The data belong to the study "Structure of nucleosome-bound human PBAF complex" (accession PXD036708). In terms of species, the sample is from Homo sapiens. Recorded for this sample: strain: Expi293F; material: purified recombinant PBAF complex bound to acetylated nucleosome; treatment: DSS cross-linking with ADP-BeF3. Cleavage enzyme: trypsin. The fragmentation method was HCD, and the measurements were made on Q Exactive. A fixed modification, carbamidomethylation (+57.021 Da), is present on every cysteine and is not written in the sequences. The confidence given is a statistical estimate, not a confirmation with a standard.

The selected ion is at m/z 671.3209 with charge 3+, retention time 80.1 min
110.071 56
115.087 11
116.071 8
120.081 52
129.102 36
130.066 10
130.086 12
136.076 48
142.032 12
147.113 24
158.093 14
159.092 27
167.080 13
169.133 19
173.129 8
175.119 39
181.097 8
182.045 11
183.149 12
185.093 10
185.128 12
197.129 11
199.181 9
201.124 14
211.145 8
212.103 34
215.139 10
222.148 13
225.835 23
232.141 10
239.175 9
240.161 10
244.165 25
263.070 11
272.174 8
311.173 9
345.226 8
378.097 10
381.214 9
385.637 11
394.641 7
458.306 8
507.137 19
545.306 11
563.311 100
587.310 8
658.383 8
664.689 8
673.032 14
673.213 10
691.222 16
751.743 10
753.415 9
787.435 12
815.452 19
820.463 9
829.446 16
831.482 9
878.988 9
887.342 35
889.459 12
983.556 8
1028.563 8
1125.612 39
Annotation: 147.113 [y1], 244.165 [y2], 815.452 [y7], 1028.563 [y9], 1125.612 [y10], 563.311 [y10 2+], 753.415 [y14 2+], 263.070 [b2], 378.097 [b3], 507.137 [b4], 691.222 [b6], 887.342 [b8], 129.102 [y1-H2O], 130.086 [y1-NH3], 673.213 [b6-H2O], 311.173 [internal VPN], 381.214 [internal PSPV]
Shortlist:
1. DM(+15.99)DEPSPVPNVEEVTLPK: 99%
Modified residues: oxidation on M2; Formula: C86H138N20O33S; Theoretical neutral mass: 2010.9456 Da; Precursor error: -2.3 ppm; Matched intensity: 36%; Bond coverage: 9 of 17; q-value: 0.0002; Taxon: Homo sapiens; Order not shown by the fragments: D1-M2, P5-S6, P7-V8, N10-V11, E12-L16